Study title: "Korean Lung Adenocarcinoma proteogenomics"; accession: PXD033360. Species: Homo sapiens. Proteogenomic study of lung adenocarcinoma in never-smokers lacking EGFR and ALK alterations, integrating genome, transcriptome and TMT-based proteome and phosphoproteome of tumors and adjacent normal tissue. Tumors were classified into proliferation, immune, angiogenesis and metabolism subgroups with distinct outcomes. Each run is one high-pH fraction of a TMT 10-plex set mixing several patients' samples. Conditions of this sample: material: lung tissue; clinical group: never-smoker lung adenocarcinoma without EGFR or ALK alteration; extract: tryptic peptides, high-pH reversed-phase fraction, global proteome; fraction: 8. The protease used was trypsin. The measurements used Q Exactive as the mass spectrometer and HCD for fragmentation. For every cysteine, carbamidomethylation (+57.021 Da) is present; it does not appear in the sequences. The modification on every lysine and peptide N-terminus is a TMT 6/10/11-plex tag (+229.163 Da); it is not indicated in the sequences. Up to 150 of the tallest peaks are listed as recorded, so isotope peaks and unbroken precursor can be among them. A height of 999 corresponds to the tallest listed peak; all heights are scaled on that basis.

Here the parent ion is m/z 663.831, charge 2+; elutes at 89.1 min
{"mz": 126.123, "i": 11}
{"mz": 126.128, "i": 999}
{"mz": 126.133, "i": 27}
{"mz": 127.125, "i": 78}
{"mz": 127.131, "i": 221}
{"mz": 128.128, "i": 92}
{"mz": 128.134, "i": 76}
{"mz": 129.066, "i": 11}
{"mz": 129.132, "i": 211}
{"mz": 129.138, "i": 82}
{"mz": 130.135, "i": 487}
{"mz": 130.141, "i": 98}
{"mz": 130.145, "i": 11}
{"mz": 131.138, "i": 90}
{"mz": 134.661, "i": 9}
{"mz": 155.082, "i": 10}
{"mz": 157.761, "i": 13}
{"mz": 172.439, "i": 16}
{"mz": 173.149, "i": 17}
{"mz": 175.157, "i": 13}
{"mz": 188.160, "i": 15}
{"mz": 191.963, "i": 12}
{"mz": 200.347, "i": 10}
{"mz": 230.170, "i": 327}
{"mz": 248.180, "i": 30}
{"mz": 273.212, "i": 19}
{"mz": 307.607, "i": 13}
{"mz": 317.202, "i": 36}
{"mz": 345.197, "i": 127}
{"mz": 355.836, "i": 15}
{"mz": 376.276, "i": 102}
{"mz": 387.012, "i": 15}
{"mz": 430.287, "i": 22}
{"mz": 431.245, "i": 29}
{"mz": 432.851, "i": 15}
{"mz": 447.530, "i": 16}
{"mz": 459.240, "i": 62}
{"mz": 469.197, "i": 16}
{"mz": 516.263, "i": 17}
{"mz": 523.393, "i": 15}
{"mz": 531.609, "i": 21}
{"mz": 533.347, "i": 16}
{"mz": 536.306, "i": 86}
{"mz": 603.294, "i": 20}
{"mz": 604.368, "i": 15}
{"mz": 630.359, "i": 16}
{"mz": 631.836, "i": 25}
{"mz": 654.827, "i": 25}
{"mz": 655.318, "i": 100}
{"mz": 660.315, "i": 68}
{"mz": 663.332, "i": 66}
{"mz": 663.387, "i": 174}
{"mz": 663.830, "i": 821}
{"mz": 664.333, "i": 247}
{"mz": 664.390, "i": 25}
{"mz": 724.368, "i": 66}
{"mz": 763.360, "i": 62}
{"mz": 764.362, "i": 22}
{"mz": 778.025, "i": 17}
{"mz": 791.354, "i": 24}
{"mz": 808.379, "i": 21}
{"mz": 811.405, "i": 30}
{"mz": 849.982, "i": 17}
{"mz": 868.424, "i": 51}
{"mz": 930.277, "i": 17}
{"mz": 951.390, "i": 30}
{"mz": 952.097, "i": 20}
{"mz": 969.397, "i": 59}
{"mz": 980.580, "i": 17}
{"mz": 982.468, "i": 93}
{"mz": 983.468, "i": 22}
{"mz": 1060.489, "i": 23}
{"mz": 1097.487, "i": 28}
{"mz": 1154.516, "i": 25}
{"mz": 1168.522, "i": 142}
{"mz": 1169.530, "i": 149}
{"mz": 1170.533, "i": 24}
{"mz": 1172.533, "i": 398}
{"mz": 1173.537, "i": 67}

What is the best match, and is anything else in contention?
DNGSGMCK [99%]

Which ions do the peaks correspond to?
ion	m/z
y1+ +K	376.276
y2+ +C	536.306
y4+ +GM	724.368
y5+ +S	811.405
y6+ +G	868.424
y7+ +N	982.468
b1+ +D	345.197
b2+ +N	459.240
b3+ +G	516.263
b4+ +S	603.294
b5+ +G	660.315
b6+ +M	791.354
b7+ +C	951.390
a1+	317.202
a2+	431.245
a6+	763.360
precursor-H2O++	654.827
precursor-NH3++	655.318
precursor++	663.830
cleaved tag	230.170
reporter	126.123
reporter	126.128
reporter	126.133
reporter	127.125
reporter	127.131
reporter	128.128
reporter	128.134
reporter	129.132
reporter	129.138
reporter	130.135
reporter	130.141
reporter	130.145
reporter	131.138
precursor++ M+1	664.333
a6+ M+1	764.362
y7+ M+1	983.468

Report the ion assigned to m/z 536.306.
The peak at m/z 536.306 is the ion y2+, which here means the last 2 residues (CK), charge 1+.

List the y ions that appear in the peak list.
y1, y2, y4, y5, y6 and y7.

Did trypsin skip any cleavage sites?
None present.